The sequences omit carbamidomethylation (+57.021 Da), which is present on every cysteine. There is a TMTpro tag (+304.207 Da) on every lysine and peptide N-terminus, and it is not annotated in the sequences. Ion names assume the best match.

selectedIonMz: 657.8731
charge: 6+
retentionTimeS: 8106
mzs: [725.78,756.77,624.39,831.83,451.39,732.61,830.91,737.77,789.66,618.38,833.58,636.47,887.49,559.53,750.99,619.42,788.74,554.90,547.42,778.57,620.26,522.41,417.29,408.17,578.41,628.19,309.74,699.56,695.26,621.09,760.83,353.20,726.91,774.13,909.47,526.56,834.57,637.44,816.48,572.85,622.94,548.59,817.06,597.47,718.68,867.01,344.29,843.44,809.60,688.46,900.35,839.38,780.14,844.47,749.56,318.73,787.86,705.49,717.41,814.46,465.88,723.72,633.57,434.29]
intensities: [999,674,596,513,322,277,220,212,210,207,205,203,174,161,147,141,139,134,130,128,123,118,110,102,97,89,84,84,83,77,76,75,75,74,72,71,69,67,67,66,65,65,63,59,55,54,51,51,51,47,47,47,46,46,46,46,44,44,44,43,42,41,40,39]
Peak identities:
mz,ion
451.39,y1+ +K
522.41,y2+ +A
636.47,y3+ +N
749.56,y4+ +I
725.78,y10++
737.77,y15+++
756.77,y16+++ +G
434.29,b1+ +E
547.42,b2+ +L
705.49,b4+ +AS
833.58,b5+ +Q
867.01,b14++
816.48,b5-NH3+
618.38,b3+ or y3-H2O+
732.61,b11++ or y4-NH3+
637.44,y3+ 13C
834.57,b5+ 13C
Putative IDs: {"ELASQPDVDGFLVGGASLKPEFVDIINAK": "very strong"}
Modified residues: only the fixed ones
Formula: C161[13C]21H292N36[15N]6O53
Precursor mass error: -0.6 ppm
Intensity explained: 43%
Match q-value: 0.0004
Protein match: Triosephosphate isomerase (Tpi1, P17751)
Order not shown by the fragments: A3-S4, P6-V13, G15-K19, P20-I25

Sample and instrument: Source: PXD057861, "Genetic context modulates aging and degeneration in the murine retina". Species of origin: Mus musculus. Sample details: material: retina; mixed conditions: nine mouse strains at 4, 12 and 18 months, both sexes, plus pooled carrier channel. The peptides come from proteins digested with trypsin. Spectra were acquired by CID fragmentation; the instrument was Orbitrap Eclipse. Fragment m/z values are accurate only to about 0.5.